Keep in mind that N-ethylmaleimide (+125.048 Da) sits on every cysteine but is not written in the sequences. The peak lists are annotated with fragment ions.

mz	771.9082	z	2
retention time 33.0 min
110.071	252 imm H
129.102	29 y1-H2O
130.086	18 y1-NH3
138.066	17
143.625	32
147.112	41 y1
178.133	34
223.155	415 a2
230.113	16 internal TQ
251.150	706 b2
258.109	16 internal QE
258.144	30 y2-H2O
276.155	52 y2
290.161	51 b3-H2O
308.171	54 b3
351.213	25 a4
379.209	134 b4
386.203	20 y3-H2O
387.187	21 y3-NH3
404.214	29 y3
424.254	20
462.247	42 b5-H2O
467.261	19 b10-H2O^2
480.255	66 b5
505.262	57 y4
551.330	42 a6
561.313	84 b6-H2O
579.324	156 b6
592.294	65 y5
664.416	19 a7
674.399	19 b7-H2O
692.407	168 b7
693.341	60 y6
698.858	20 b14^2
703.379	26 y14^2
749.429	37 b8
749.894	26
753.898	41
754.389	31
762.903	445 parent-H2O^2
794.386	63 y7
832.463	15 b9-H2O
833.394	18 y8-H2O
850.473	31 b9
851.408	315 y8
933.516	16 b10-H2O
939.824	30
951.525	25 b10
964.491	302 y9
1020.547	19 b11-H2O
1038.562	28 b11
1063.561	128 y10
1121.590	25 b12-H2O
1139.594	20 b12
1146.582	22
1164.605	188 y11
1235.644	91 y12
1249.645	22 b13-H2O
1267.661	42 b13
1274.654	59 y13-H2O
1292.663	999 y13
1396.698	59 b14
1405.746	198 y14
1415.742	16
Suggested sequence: HLGATVIGTTSTQEK
Certainty: 0.99
Next best: none found
PTMs: none; Monoisotopic mass: 1541.8049 Da; Error: -2.0 ppm; Share of listed intensity explained: 96%

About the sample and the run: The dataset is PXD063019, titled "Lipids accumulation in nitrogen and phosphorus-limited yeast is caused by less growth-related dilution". Species listed for the study: Yarrowia lipolytica and Rhodotorula toruloides. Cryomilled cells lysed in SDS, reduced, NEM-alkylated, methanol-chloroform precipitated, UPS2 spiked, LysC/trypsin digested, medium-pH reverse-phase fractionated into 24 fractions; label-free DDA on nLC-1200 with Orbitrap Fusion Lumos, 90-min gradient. Proteins were digested with trypsin. Fragmentation mode: HCD.